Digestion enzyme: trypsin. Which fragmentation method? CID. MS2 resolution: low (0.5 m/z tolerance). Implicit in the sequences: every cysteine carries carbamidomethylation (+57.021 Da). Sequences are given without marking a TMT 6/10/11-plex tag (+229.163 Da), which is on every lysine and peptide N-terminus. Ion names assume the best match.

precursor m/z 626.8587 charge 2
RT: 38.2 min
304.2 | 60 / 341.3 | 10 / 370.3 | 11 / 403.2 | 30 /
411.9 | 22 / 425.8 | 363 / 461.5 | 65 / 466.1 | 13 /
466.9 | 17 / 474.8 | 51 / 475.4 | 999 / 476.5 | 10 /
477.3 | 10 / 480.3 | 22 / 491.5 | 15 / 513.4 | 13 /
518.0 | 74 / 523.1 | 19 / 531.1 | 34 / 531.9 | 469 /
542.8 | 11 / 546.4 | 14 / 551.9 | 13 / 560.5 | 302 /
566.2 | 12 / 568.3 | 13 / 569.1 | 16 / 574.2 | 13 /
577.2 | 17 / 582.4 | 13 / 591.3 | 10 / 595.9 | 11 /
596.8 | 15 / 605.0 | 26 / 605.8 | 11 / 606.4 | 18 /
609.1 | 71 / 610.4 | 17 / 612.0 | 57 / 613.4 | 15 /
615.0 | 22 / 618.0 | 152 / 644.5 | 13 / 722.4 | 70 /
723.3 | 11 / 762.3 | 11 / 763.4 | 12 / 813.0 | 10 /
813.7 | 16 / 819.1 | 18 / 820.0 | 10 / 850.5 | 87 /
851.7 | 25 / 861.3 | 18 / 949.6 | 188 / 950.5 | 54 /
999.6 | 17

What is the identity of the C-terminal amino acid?
It is aspartate (D).

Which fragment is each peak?
| m/z | ion |
|---|---|
| 304.2 | y3 +LGD |
| 403.2 | y4 +V |
| 480.3 | b2 +HI |
| 722.4 | b4 +EI |
| 850.5 | b5 +Q |
| 425.8 | b5^2+ |
| 949.6 | b6 +V |
| 475.4 | b6^2+ |
| 531.9 | b7^2+ +L |
| 560.5 | b8^2+ +G |
| 618.0 | precursor-18^2+ |
| 723.3 | b4 13C |
| 851.7 | b5 13C |
| 950.5 | b6 13C |

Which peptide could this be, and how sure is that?
#1 HIEIQVLGD, probability 0.99

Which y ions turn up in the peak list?
y3 and y4.

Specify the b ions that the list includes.
b2, b4, b5, b6, b7 and b8.

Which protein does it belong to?
Propionyl-CoA carboxylase alpha chain, mitochondrial (PCCA, P05165), residues 269 to 277.

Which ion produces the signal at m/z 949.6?
Ion b6 is the peak at m/z 949.6: the first 6 residues (HIEIQV), charge 1+.